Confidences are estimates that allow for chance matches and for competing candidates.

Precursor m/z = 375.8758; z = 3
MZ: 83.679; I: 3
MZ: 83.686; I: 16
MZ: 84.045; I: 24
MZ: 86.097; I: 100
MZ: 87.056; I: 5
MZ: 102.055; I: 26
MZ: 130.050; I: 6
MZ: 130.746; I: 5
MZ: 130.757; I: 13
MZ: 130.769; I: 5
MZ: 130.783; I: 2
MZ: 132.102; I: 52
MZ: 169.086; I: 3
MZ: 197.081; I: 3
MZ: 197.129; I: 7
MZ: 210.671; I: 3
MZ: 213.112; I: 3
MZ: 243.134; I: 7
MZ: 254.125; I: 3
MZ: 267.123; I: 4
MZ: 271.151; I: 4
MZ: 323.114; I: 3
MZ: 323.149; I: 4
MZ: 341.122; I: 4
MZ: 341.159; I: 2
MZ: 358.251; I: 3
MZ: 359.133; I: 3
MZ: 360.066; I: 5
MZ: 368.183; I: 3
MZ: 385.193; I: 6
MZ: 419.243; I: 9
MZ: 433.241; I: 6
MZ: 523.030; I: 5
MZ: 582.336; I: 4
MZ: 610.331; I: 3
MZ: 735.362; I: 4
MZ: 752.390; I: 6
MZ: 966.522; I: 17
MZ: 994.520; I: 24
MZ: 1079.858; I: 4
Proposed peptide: NRNPRNLEL 99%
Mods: none | Theoretical neutral mass: 1124.6051 Da | Error: +0.5 ppm | Share of listed intensity explained: 71% | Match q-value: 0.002 | Source protein: Large ribosomal subunit protein uL18m (MRPL18, Q9H0U6) | Position in protein: 50-58
Marked peaks: 84.045: imm. E-H2O, 86.097: imm. L/I, 87.056: a1, 102.055: imm. E, 132.102: y1, 243.134: y2-H2O, 254.125: b2-NH3, 271.151: b2, 368.183: b6-NH3 2+, 385.193: b3, 433.241: b7 2+, 610.331: internal PRNLE, 735.362: b6-NH3, 752.390: b6, 966.522: a8, 994.520: b8

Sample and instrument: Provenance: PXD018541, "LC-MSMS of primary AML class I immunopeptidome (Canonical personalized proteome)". The biological material was derived from Homo sapiens. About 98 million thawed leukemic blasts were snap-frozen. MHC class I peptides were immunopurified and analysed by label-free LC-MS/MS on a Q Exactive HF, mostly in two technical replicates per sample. Experimental condition: material: leukemic blasts; clinical group: acute myeloid leukemia; extract: MHC class I peptides. The peptides were measured without protease digestion. Instrument used: Q Exactive HF.